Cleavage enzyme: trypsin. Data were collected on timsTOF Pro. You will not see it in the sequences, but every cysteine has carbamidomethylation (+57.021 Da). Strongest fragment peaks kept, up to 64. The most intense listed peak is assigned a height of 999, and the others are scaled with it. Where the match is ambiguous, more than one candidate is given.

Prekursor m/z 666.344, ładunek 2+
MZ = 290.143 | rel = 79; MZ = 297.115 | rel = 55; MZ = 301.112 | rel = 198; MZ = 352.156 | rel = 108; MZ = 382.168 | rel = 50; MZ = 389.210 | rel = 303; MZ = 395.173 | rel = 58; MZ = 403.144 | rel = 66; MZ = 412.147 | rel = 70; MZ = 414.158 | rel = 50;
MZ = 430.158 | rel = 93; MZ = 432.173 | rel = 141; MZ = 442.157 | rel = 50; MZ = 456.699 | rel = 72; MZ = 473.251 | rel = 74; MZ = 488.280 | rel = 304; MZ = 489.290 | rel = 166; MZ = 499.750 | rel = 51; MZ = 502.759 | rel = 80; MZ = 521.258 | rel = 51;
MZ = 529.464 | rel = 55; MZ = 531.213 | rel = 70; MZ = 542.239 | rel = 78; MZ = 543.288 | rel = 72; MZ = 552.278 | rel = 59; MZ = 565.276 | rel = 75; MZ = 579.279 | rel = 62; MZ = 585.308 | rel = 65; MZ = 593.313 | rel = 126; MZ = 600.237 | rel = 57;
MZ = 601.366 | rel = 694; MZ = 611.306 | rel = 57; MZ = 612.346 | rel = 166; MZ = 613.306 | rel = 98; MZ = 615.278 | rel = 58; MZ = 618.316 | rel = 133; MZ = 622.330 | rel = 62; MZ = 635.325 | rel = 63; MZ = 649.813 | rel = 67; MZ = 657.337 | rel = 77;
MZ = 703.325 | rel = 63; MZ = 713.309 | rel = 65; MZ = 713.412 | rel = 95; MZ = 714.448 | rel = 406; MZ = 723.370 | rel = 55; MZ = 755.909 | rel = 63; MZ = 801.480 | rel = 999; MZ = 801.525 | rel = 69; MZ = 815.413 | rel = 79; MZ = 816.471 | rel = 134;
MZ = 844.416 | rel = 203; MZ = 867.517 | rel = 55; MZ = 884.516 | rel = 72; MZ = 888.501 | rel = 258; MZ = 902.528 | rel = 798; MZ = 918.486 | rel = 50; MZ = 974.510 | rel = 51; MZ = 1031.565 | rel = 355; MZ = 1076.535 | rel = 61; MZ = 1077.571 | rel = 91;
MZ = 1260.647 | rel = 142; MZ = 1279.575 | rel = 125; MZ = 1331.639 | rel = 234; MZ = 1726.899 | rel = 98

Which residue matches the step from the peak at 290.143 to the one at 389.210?
A difference of 99.067 is observed; it matches valine (V), residue mass 99.068.

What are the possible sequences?
1. AGGDETSLLVVDR (0.99)

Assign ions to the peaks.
{"y2": 290.143, "y3": 389.210, "y4": 488.280, "y5": 601.366, "y6": 714.448, "y7": 801.480, "y8": 902.528, "y9": 1031.565, "y12": 1260.647, "b4": 301.112, "b5": 430.158, "b6": 531.213, "b9": 844.416, "y8-H2O": 884.516, "y11-H2O 2+": 593.313, "b5-H2O": 412.147, "b7-H2O": 600.237, "b8-H2O": 713.309, "precursor-H2O 2+": 657.337, "int. GDET": 403.144}